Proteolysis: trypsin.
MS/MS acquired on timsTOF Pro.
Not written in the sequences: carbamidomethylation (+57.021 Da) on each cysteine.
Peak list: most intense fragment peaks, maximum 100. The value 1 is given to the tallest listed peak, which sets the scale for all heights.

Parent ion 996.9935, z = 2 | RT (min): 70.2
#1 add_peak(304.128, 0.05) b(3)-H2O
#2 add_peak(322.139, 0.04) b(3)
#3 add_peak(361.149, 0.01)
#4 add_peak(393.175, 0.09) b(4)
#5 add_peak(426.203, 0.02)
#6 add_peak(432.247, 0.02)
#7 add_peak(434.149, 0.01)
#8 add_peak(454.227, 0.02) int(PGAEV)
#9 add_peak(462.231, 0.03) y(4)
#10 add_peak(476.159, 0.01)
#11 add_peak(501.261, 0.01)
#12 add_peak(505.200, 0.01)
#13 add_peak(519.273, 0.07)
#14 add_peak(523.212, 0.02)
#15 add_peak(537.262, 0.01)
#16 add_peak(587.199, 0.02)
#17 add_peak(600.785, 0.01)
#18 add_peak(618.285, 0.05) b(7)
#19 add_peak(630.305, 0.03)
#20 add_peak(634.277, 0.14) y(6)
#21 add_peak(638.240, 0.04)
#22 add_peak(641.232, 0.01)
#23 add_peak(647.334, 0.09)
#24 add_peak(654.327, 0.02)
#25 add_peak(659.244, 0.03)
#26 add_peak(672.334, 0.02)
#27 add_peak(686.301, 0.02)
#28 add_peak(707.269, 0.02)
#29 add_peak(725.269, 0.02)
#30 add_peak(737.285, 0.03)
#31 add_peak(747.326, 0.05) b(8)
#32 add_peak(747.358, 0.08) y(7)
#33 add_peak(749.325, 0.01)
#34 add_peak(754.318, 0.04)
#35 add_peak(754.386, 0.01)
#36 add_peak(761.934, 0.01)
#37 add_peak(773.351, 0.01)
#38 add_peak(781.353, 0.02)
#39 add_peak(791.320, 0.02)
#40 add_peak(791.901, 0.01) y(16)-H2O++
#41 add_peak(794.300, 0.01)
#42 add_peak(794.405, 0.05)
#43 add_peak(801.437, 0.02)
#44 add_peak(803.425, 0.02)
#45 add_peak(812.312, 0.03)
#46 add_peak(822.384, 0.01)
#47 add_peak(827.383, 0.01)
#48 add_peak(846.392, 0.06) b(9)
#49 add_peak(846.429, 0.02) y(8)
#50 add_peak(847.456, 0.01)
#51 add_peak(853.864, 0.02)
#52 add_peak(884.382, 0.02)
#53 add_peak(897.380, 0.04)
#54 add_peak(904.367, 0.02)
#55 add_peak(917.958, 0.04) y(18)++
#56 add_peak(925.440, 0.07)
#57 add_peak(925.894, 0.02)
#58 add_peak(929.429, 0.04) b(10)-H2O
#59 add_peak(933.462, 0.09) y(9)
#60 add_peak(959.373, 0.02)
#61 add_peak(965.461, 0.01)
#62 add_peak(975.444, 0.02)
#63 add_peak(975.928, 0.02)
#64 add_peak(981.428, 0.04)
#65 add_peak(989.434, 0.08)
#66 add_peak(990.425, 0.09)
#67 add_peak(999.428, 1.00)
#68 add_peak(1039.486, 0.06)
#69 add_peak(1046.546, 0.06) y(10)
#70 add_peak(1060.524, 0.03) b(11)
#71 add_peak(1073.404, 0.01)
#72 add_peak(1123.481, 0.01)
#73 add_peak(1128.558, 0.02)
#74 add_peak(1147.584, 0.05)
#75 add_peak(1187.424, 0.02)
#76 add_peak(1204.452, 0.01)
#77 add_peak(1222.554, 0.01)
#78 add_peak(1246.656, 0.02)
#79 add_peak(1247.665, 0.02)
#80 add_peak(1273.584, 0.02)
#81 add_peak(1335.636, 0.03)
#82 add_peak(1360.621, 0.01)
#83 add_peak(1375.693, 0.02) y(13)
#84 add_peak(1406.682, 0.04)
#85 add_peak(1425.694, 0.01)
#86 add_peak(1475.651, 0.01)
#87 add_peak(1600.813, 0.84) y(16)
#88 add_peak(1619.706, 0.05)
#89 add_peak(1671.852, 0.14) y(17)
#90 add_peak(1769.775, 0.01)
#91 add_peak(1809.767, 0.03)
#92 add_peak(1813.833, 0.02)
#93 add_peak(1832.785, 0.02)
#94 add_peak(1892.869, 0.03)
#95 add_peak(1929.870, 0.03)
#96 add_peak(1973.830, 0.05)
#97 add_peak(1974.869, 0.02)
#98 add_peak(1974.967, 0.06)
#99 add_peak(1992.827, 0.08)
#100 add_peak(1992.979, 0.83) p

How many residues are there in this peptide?
20 residues long.

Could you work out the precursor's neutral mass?
Subtract 1.00728 from the m/z and multiply the result by 2: 1991.972 Da.

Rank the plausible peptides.
1. ASYAPGAEVTLSVIGDSEAR (0.99)

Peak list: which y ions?
y4, y6, y7, y8, y9, y10, y13, y16, y17 and y18.

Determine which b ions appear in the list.
b3, b4, b7, b8, b9 and b11.

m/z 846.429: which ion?
The peak at m/z 846.429 is assigned to y(8), which represents the last 8 residues (VIGDSEAR), charge 1+.

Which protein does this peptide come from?
Complement C3 (GSONMT00020946001, A0A060XVF4, Oncorhynchus mykiss), residues 568 to 587 (other genes whose proteins hold it: 2).